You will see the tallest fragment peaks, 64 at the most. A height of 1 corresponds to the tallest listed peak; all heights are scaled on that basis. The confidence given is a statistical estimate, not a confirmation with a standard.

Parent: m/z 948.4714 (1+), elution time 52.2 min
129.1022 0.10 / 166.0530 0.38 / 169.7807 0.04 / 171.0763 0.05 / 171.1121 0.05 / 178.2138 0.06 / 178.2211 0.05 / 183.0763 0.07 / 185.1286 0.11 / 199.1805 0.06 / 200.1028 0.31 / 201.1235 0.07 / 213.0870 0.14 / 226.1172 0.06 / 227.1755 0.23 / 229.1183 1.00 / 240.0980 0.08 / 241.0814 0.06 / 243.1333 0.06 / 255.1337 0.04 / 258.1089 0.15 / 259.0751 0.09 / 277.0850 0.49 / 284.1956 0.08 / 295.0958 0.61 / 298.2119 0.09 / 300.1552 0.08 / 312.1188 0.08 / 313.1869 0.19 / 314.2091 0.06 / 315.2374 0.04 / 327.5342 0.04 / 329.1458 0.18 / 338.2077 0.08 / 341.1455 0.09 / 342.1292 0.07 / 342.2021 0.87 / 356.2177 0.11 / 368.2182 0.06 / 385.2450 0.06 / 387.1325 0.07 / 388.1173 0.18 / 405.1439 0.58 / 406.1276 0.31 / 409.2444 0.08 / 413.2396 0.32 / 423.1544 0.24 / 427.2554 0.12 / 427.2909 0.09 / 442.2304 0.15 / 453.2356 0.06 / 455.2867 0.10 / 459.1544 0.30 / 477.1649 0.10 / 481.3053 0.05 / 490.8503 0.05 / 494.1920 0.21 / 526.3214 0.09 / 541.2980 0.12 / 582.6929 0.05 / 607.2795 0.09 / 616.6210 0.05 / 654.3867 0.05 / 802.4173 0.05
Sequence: VEILAQEM[+15.9949]
Confidence: 99%
Explained intensity: 59%
Source protein: Sterol carrier protein 2 (SCP2, P22307)
Position in protein: 252-259
Stretches of unproven order: V1-E2
Ions assigned: y1+ +M[+15.9949] = 166.0530, y2+ +E = 295.0958, y3+ +Q = 423.1544, y4+ +A = 494.1920, y5+ +L = 607.2795, b2+ +VE = 229.1183, b3+ +I = 342.2021, b4+ +L = 455.2867, b5+ +A = 526.3214, b6+ +Q = 654.3867, y2-H2O+ = 277.0850, y3-H2O+ = 405.1439, y4-NH3+ = 477.1649, a2+ = 201.1235, a3+ = 314.2091, a4+ = 427.2909, internal ILA = 298.2119, internal LAQ = 313.1869, internal AQE = 329.1458, internal EIL-H2O = 338.2077, internal EIL = 356.2177, internal EILA = 427.2554, internal LAQE = 442.2304

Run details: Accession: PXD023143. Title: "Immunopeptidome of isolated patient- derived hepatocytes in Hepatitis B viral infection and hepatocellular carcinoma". The sample derives from Homo sapiens. Experimental condition: extract: HLA-I bound peptides (immunoprecipitation). Data were acquired on peptides that had not been treated with a protease. Which instrument and fragmentation? Orbitrap Fusion Lumos and HCD.